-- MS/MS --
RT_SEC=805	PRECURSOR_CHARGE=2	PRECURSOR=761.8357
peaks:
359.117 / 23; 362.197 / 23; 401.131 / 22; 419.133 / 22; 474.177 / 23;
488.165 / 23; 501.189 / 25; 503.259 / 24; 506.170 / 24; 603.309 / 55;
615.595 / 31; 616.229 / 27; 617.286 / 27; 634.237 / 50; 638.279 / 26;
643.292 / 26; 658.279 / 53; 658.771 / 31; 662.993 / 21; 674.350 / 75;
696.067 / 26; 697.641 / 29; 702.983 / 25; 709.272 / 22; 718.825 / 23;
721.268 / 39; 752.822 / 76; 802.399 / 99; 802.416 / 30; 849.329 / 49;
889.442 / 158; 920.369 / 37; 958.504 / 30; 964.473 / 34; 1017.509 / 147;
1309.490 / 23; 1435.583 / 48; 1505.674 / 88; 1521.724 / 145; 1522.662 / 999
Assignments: 603.309 -> y5, 674.350 -> y6, 802.399 -> y7, 889.442 -> y8, 1017.509 -> y9, 617.286 -> y11++, 506.170 -> b5, 634.237 -> b6, 721.268 -> b7, 849.329 -> b8, 920.369 -> b9, 359.117 -> b4-H2O, 488.165 -> b5-H2O, 616.229 -> b6-H2O, 752.822 -> prec-H2O++, 1522.662 -> prec
Rank 1: SN[Deamidated]SSEQSQAEADLR
Est. probability: 85%
Modified residues: deamidation on N2 | Molecular formula: C58H95N19O29 | Monoisotopic mass: 1521.6543 Da | Bonds covered: 6 of 13 | Protein match: Cingulin-like protein 1 (Cgnl1, Q6AW69) | Protein positions: 806-819 | Organism: Mus musculus | Precursor neutral mass: 1521.657 Da | Order taken from the database: S1-S3, S4-E5, E10-R14

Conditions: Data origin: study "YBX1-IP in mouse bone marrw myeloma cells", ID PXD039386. Taxon: Mus musculus. Conditions of this sample: material: bone marrow myeloma cells; treatment: immunoprecipitation with anti-YBX1 antibody; extract: YBX1 immunoprecipitate, in-gel trypsin digest. The peptides come from proteins digested with trypsin. Fragmentation was carried out by CID, with Q Exactive HF as the instrument.